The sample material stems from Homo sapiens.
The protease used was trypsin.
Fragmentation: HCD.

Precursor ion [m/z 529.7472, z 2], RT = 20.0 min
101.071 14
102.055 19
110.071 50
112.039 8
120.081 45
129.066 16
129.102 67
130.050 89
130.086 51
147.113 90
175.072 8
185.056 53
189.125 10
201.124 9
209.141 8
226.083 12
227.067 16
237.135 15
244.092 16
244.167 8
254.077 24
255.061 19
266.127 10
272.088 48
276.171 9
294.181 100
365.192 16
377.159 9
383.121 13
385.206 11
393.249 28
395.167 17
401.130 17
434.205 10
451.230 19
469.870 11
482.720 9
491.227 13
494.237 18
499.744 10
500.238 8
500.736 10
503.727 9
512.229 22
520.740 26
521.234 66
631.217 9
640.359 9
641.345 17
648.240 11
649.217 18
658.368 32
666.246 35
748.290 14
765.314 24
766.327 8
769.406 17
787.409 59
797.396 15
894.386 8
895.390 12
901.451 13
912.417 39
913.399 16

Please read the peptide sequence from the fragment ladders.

The neutral mass calculated from the precursor m/z 529.7472 and charge 2+ is 1057.480 Da.

We read the y series from the C-terminus, starting from water plus a proton (19.018):
y1 147.113: +128.095 = K
y2 294.181: +147.068 = F
y3 393.249: +99.068 = V
y5 658.368: +265.119 = maybe H + Q; order not shown
y6 787.409: +129.041 = E
y7 901.451: +114.042 = N
Last y -> MH+ (whole peptide): 157.04 = D with the terminal +42.01

From a start of one proton (1.007), the b ions read from the N-terminal end:
b ion 272.088: +271.081 = an open gap
b ion 401.130: +129.042 = E
b ion 666.246: +265.116 = maybe H + Q; order not shown
b ion 765.314: +99.068 = V
MH+ minus water minus the last b ion: 275.16 = maybe F + K; order not shown

Combined: [Acetyl]-DNE{265.116}VFK. These steps give only the mass of each gap.

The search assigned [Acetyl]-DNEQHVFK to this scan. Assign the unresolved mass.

265.116 = QH (calculated 265.117)
The peptide's calculated mass is 1057.483 Da.

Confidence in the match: 0.99
Labelled peaks: 294.18: y2; 147.11: y1; 130.05: a1; 129.10: y1-H2O; 521.23: prec-NH3²⁺; 787.41: y6; 130.09: y1-NH3; 110.07: imm H; 272.09: b2; 120.08: imm F; 666.25: b5; 658.37: y5; 393.25: y3; 520.74: prec-H2O²⁺; 765.31: b6; 254.08: b2-H2O; 451.23: y7²⁺; 255.06: b2-NH3; 102.06: imm E; 649.22: b5-NH3; 494.24: internal EQHV; 401.13: b3; 395.17: internal EQH; 641.35: y5-NH3; 244.09: a2; 365.19: internal QHV; 237.14: internal HV; 101.07: imm Q; 748.29: b6-NH3; 901.45: y7; 383.12: b3-H2O; 385.21: y6-H2O²⁺; 648.24: b5-H2O; 266.13: internal QH; 276.17: y2-H2O; 377.16: internal EQH-H2O; 209.14: internal HV-CO